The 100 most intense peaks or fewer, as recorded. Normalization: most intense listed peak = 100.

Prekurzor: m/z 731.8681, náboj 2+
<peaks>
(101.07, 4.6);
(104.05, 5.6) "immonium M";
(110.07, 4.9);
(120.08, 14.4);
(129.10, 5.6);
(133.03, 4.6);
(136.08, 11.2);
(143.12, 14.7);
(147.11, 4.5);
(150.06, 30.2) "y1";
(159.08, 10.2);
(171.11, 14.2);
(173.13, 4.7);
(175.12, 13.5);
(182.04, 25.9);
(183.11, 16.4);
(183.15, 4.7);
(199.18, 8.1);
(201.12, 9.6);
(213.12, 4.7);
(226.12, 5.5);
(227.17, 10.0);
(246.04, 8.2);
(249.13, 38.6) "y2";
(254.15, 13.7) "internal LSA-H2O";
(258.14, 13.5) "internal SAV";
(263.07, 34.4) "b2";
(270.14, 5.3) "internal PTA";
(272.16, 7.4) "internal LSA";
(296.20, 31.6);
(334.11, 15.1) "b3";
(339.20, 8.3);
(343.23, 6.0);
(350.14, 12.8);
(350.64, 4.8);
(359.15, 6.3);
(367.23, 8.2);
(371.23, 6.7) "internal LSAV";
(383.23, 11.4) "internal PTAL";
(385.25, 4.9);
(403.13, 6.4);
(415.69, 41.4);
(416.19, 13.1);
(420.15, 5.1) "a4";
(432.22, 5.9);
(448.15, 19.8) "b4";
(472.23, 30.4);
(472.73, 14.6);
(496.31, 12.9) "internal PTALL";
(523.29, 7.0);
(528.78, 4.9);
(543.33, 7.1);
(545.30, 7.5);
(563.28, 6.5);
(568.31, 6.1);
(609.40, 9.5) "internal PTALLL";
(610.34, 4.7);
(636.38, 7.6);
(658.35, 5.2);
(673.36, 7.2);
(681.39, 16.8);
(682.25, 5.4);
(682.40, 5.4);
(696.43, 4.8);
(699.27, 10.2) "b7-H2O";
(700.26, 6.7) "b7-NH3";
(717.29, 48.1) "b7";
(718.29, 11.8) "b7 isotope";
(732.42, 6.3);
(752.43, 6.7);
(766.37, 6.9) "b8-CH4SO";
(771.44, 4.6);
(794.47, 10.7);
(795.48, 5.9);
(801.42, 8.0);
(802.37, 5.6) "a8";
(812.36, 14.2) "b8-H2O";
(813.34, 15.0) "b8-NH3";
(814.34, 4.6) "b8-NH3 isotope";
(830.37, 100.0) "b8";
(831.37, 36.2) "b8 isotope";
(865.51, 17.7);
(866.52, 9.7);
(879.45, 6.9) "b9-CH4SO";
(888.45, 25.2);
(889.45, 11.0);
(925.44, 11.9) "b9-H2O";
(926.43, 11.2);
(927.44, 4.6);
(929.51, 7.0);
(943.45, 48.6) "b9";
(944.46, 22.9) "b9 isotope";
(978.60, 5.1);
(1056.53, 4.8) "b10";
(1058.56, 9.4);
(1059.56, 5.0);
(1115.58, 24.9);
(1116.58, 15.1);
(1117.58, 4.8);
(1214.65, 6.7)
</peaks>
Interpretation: DM[Oxidation]ANPTALLLSAVM, probability 99%
PTMs: oxidation on M2 | Elemental formula: C62H107N15O21S2 | Matched intensity: 46%

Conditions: Species sampled: Mus musculus. Sample details: material: whole brain; genotype: microglia-specific Grb2 knockout (Cx3cr1-Cre Grb2 fl/fl); health: hydrocephalus. Digestion enzyme: trypsin. Instrument and fragmentation method: Q Exactive Plus, HCD.